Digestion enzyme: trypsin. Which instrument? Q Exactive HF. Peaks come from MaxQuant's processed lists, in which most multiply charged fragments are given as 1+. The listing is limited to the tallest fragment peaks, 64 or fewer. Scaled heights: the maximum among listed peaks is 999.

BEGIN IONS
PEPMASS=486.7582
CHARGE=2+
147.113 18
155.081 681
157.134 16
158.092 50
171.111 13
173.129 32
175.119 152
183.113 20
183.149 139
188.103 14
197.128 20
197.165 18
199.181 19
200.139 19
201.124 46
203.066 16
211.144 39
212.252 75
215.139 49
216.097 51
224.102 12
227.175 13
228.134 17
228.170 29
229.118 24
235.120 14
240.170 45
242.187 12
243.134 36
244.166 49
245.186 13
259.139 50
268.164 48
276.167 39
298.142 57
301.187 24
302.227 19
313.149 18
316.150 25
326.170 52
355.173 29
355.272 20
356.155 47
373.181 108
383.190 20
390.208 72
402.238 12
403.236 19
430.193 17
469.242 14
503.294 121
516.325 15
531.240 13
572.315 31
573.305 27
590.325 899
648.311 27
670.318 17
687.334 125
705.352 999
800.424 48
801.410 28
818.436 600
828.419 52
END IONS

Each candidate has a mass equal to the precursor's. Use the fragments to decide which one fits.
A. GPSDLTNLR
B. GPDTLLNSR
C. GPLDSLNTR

C, peptide GPLDSLNTR.

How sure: firm
Labelled peaks:
155.081 → b_2
158.092 → y_1-17
173.129 → SL-28 internal
175.119 → y_1
183.113 → SL-18 internal
183.149 → PL-28 internal
188.103 → NT-28 internal
200.139 → LN-28 internal
201.124 → SL internal
203.066 → DS internal
211.144 → PL internal
216.097 → NT internal
228.134 → LN internal
229.118 → LD internal
240.170 → a_3
259.139 → y_2-17
268.164 → b_3
276.167 → y_2
298.142 → LDS-18 internal
316.150 → LDS internal
326.170 → PLD internal
373.181 → y_3-17
383.190 → b_4
390.208 → y_3
430.193 → DSLN internal
503.294 → y_4
572.315 → y_5-18
590.325 → y_5
705.352 → y_6
800.424 → y_7-18
801.410 → y_7-17
818.436 → y_7